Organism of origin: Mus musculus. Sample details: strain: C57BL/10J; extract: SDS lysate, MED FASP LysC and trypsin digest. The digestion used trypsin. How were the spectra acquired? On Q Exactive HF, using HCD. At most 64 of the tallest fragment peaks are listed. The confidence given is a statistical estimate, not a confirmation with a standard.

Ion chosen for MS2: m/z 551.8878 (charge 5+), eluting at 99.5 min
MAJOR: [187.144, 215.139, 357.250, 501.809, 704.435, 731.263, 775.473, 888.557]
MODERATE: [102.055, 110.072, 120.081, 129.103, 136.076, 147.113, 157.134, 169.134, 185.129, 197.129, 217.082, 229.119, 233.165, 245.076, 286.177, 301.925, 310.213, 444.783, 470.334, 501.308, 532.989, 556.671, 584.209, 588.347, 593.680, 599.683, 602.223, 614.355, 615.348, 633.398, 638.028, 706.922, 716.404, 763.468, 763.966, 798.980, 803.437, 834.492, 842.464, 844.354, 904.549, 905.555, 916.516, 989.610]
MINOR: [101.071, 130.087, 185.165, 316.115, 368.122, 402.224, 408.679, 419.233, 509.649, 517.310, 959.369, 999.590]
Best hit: DDHSFELDEAALNRILLSQAVRDK (0.99)
PTMs: none
Molecular formula: C118H191N35O41
Explained intensity: 37%
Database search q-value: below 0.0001
Taxon: Mus musculus
Precursor neutral mass: 2754.403 Da
Residues the ladder does not order: S4-F5, N13-L16, V21-D23
Assigned peaks:
m/z 101.071: Q immonium
m/z 102.055: E immonium
m/z 110.072: H immonium
m/z 120.081: F immonium
m/z 129.103: y1-H2O
m/z 130.087: y1-NH3
m/z 147.113: y1
m/z 316.115: int. DEA
m/z 368.122: b3
m/z 402.224: y7²⁺
m/z 517.310: y4
m/z 532.989: y14³⁺
m/z 556.671: y15³⁺
m/z 584.209: b5-H2O
m/z 588.347: y5
m/z 599.683: y16³⁺
m/z 602.223: b5
m/z 638.028: y17³⁺
m/z 706.922: y12²⁺
m/z 716.404: y6
m/z 731.263: b6
m/z 763.468: y13²⁺
m/z 763.966: y13²⁺ isotope
m/z 798.980: y14²⁺
m/z 803.437: y7
m/z 834.492: y15²⁺
m/z 842.464: y22³⁺
m/z 844.354: b7
m/z 916.516: y8
m/z 959.369: b8
Likely also present: ITLAAYLPLK (2+), giving b2 215.139, y3 357.250, y4 470.334, y5 633.398, y6 704.435, y7 775.473, y8 888.557, y9 989.610